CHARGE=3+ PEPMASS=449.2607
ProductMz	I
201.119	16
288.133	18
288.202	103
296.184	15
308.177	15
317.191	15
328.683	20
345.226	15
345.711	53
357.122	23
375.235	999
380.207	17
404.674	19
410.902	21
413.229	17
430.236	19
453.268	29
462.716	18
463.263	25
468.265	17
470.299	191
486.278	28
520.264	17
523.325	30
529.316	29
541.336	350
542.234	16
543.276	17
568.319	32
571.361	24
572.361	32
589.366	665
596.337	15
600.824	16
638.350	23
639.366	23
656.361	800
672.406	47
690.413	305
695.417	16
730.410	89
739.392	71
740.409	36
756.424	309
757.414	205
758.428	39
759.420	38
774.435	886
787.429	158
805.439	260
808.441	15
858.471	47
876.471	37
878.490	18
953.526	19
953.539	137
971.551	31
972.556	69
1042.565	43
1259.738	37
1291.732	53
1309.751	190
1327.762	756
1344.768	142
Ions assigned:
ion	m/z
y2	288.202
y3	375.235
y4	589.366
y5	690.413
y5²⁺	345.711
y6	805.439
y7	876.471
b4	470.299
b5	541.336
b6	656.361
b6²⁺	328.683
b7	757.414
b8	971.551
b8²⁺	486.278
y4-H2O	571.361
y5-H2O	672.406
y6-H2O	787.429
y7-H2O	858.471
y7-NH3²⁺	430.236
y10-NH3²⁺	600.824
b4-NH3	453.268
b5-H2O	523.325
b6-H2O	638.350
b7-H2O	739.392
b8-H2O	953.526
ID: KLDLADTK[+86.0368]SIR - fairly high
PTMs: hydroxyisobutyrylation on K8
Formula: C58H104N16O20
Monoisotopic mass: 1344.7613 Da
Error: -0.7 ppm
Matched intensity: 58%
Bonds covered: 6 of 10
Neutral mass: 1344.760 Da
Order taken from the database: K1-L4, I10-R11

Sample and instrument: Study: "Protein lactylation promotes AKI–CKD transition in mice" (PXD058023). The sample analysed here came from Mus musculus. Conditions of this sample: material: kidney. The enzyme used for digestion was trypsin. The instrument used was timsTOF Pro. Processing: isotope clusters collapsed and converted to charge 1; other peaks left as measured.